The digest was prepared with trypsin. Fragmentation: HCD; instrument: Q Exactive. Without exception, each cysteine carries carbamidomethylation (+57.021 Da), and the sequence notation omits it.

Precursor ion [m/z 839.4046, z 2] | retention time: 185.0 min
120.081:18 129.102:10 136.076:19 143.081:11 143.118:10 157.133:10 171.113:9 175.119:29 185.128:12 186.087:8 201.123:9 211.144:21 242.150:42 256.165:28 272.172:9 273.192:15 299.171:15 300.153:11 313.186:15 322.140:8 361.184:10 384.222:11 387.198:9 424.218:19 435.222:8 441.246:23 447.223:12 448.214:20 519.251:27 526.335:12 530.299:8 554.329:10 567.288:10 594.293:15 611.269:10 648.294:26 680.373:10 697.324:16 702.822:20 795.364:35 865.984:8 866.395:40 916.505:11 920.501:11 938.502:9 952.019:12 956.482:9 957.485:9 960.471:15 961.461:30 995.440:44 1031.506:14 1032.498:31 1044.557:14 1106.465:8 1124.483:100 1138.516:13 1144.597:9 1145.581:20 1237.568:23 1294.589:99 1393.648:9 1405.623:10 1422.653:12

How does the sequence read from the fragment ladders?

A neutral mass of 1676.795 Da follows from the precursor at m/z 839.4046 with charge 2+.

y series, read from the C-terminus, starting from water plus a proton (19.018):
y1 175.119: +156.101 = R
y 361.184: +186.065 = possibly W, or A + D, or E + G (order not shown)
y 448.214: +87.030 = S
y 519.251: +71.037 = A
y 648.294: +129.043 = E
y 795.364: +147.070 = F
y 866.395: +71.031 = A
y 995.440: +129.045 = E
y 1124.483: +129.043 = E
y 1237.568: +113.085 = L/I
y 1294.589: +57.021 = G
y 1422.653: +128.064 = Q
Spacing between the final y ion and MH+: 255.15 = a gap, left open

b series from the N-terminal end, starting value H+ (1.007):
b2 143.081: +142.074 = a gap consistent with A + A
b3 256.165: +113.084 = L/I
b4 384.222: +128.057 = Q
b5 441.246: +57.024 = G
b6 554.329: +113.083 = L/I

Combined: [142.074 Da]LQGLEEAFEAS[186.065 Da]R. These steps give only the mass of each gap. L is written for L/I.

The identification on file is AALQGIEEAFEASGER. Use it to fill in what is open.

AA weighs 142.074, for the gap of 142.074.
GE weighs 186.064, for the gap of 186.065.
Calculated mass 1676.801 Da; observed 1676.795 Da.

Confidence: secure
Peak identities: 175.12 [y1] | 361.18 [y3] | 448.21 [y4] | 519.25 [y5] | 648.29 [y6] | 795.36 [y7] | 866.40 [y8] | 995.44 [y9] | 1124.48 [y10] | 1237.57 [y11] | 1294.59 [y12] | 1422.65 [y13] | 143.08 [b2] | 256.17 [b3] | 384.22 [b4] | 441.25 [b5] | 554.33 [b6] | 1106.47 [y10-H2O] | 1405.62 [y13-NH3] | 702.82 [y13-H2O 2+] | 424.22 [b5-NH3] | 526.34 [a6] | 143.12 [int. GI-CO] | 157.13 [int. AL-CO] | 171.11 [int. GI] | 185.13 [int. AL] | 186.09 [int. QG] | 242.15 [int. LQ] | 299.17 [int. LQG] | 300.15 [int. GIE] | 313.19 [int. ALQ] | 120.08 [imm F]